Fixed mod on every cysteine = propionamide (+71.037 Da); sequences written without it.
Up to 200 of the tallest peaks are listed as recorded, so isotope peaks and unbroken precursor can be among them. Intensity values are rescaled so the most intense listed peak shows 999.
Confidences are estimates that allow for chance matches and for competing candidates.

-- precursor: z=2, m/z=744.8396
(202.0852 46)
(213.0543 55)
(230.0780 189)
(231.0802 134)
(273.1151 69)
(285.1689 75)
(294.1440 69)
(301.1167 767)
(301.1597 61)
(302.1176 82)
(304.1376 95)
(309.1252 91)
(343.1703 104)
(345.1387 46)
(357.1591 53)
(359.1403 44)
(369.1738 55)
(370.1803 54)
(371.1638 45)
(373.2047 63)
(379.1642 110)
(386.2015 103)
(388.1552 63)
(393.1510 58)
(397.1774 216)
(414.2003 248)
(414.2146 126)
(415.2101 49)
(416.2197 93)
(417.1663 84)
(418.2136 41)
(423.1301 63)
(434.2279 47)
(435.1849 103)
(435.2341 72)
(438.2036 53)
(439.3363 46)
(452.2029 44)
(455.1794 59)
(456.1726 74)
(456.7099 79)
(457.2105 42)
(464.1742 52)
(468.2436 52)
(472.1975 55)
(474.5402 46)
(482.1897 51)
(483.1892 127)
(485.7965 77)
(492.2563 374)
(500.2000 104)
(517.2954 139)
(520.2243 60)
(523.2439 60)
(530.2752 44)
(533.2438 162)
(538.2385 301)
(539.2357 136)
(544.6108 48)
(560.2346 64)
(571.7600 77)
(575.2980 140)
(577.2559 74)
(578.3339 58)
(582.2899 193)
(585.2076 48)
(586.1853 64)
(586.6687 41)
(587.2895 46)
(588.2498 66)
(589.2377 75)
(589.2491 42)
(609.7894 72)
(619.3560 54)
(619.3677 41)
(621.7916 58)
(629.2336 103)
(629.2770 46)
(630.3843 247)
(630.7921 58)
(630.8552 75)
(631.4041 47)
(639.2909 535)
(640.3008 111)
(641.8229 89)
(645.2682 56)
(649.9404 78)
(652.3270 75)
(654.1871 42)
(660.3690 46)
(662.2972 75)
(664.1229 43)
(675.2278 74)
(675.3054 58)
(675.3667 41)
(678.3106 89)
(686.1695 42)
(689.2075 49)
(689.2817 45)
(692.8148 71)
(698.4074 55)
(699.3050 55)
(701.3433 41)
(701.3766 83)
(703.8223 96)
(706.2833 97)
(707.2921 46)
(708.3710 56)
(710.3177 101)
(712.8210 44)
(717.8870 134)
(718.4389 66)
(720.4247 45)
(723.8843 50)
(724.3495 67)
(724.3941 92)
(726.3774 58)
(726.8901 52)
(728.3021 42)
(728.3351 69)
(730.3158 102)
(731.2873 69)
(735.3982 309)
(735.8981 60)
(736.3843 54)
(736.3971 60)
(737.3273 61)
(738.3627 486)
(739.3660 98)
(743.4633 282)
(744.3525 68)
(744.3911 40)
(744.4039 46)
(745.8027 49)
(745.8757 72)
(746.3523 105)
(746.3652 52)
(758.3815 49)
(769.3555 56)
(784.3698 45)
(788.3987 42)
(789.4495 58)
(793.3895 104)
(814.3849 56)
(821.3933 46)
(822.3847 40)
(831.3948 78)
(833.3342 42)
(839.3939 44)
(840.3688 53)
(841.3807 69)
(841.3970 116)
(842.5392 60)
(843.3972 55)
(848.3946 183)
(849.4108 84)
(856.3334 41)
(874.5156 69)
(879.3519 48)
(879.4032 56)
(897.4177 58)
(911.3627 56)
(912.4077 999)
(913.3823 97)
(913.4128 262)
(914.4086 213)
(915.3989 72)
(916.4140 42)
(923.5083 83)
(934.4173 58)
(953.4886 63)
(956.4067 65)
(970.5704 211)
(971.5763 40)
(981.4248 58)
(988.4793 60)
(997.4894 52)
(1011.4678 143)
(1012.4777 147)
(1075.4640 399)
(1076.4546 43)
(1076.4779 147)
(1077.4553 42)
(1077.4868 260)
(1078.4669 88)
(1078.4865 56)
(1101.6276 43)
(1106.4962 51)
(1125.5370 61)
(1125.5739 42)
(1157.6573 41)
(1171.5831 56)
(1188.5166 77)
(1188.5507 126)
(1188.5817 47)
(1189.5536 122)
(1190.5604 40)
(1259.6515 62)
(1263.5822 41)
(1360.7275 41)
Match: DNALYCVM[+15.9949]GPYR
How sure: 99%
Mods: oxidation on M8; Bond coverage: 8 of 11; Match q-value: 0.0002; Protein's organism: Homo sapiens; Order not shown by the fragments: D1-N2, P10-R12
Fragment assignments: a(2) = 202.0852, b(2)-17 = 213.0543, b(2) = 230.0780, a(3) = 273.1151, b(3) = 301.1167, int M[+15.9949]GP = 302.1176, a(4) = 386.2015, b(4)-17 = 397.1774, b(4) = 414.2003, y(3)-17 = 418.2136, y(3) = 435.2341, y(7)^2 = 456.7099, y(7)^2 13C = 457.2105, y(4) = 492.2563, y(8)^2 = 538.2385, b(5)-17 = 560.2346, y(5)-64 = 575.2980, b(5) = 577.2559, y(10)-17^2 = 621.7916, y(5) = 639.2909, y(6) = 738.3627, y(6) 13C = 739.3660, b(7)-17 = 833.3342, y(7) = 912.4077, y(7) 13C = 913.4128, y(7) 13C2 = 914.4086, y(8)-64 = 1011.4678, y(8)-64 13C = 1012.4777, y(8) = 1075.4640, y(9) = 1188.5507, y(9) 13C = 1189.5536, y(9) 13C2 = 1190.5604

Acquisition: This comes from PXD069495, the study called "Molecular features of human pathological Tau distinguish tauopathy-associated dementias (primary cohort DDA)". Sample: Homo sapiens. The sample: material: cerebral cortex; clinical group: Alzheimer disease; extract: sarkosyl-insoluble fraction. Protein cleavage by trypsin. MS used: timsTOF Pro.